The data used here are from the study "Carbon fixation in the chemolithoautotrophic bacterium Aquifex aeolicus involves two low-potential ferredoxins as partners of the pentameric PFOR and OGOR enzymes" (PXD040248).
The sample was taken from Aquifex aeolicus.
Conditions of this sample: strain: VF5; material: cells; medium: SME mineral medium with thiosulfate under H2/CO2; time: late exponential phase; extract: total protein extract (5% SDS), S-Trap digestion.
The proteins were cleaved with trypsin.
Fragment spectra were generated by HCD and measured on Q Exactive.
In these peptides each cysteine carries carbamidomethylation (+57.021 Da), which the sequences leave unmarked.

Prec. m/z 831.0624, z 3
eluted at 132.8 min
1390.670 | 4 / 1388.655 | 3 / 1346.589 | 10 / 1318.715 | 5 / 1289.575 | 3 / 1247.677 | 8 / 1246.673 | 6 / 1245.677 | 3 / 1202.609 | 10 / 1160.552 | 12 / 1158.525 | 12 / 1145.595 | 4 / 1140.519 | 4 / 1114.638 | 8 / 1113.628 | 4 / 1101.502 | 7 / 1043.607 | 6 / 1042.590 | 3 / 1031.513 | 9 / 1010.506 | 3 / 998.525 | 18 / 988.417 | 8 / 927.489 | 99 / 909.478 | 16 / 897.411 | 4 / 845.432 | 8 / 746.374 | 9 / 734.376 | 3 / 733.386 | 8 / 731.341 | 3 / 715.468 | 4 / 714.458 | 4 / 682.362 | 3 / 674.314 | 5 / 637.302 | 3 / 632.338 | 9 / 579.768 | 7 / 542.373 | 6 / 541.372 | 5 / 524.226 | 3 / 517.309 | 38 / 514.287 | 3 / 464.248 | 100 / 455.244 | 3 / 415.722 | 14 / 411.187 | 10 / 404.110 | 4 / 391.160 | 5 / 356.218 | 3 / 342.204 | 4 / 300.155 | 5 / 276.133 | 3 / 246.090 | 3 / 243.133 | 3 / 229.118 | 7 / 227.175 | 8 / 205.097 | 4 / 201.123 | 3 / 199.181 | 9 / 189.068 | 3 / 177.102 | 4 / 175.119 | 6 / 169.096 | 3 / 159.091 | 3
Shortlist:
1. ILESACGPCIGMGFAPPTN[+0.9840]GVSVR	almost certain
Chemical formula: C106H171N29O34S3; Theoretical neutral mass: 2490.1705 Da; Intensity explained: 74%; Cleavages seen: 17 of 23; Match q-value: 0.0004; Residues the ladder does not order: S4-A5, P8-C9, G20-V23
Identified fragments: y_1 at 175.119, y_5 at 517.309, y_6 at 632.338, y_7 at 733.386, y_8^2 at 415.722, y_9 at 927.489, y_9^2 at 464.248, y_10 at 998.525, y_11 at 1145.595, y_12 at 1202.609, y_14 at 1390.670, b_2 at 227.175, b_3 at 356.218, b_5 at 514.287, b_6 at 674.314, b_7 at 731.341, b_9 at 988.417, b_10 at 1101.502, b_11 at 1158.525, b_12 at 1289.575, b_13 at 1346.589, y_9-H2O at 909.478, y_9-H2O^2 at 455.244, b_11-H2O at 1140.519, a_2 at 199.181, AP internal at 169.096, GF-CO internal at 177.102, GM internal at 189.068, GF internal at 205.097, LE internal at 243.133, GMG internal at 246.090, GFA internal at 276.133, PPTN[+0.9840] internal at 411.187